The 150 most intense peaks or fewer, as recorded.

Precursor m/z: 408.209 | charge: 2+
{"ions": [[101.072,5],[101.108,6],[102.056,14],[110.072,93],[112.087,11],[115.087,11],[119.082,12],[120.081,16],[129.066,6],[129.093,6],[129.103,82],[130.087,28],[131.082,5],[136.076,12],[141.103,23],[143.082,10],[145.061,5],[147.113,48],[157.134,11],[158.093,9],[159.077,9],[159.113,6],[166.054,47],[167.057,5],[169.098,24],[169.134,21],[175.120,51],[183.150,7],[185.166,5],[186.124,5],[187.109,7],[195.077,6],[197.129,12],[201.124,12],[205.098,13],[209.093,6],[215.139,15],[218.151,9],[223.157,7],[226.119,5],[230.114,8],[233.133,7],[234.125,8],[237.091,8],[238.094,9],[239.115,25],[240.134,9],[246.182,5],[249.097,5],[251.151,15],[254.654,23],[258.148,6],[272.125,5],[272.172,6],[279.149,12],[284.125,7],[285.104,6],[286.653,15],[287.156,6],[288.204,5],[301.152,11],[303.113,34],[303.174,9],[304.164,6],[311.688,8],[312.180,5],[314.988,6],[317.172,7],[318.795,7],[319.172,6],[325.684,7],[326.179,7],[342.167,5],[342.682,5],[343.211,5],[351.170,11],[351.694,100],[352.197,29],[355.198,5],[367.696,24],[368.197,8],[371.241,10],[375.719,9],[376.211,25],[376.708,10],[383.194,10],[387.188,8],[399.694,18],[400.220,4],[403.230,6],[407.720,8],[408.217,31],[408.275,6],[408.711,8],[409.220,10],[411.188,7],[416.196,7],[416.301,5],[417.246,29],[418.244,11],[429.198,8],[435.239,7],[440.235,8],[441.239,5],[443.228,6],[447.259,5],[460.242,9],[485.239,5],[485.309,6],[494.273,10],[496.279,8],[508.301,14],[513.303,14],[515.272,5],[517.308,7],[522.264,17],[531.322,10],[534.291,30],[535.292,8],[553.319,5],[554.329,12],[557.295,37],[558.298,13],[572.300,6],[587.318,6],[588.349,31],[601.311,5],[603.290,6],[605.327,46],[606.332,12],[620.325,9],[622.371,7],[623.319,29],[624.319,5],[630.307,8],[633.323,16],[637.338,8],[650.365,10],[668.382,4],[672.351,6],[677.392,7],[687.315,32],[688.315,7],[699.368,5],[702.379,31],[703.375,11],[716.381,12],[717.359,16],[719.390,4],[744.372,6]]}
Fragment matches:
- y1, 166.05
- y2, 303.11
- y3, 416.20
- y4, 515.27
- y6, 687.32
- b2, 186.12
- b3, 301.15
- b4, 400.22
- b5, 513.30
- b6, 650.37
- b6 2+, 325.68
- y1-CH4SO, 102.06
- y2-CH4SO, 239.12
- y2-H2O, 285.10
- y3-CH4SO, 352.20
- y6-CH4SO, 623.32
- b2-NH3, 169.10
- b3-NH3, 284.13
- b4-NH3, 383.19
- b5-NH3, 496.28
- b6-NH3 2+, 317.17
- a1, 101.11
- a5, 485.31
- a6, 622.37
- prec-CH4SO 2+, 376.21
- prec-NH3 2+, 399.69
- GDV internal, 272.13
- immonium H, 110.07
- y1 iso1, 167.06
- y6-CH4SO iso1, 624.32
- y6 iso1, 688.32
Best candidate: KGDVLHM[Oxidation] (0.98)
PTMs: oxidation on M7
Formula: C34H58N10O11S
Theoretical neutral mass: 814.4007 Da
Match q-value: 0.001
Taxon: Homo sapiens
Observed mass: 814.403 Da
Peptide ends: one end was not made by the enzyme

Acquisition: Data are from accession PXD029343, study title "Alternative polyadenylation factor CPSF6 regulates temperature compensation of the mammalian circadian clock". Origin (species): Homo sapiens. Recorded for this sample: strain: U-2 OS; material: cells. Enzyme: trypsin. MS/MS on Q Exactive HF, fragmentation by HCD.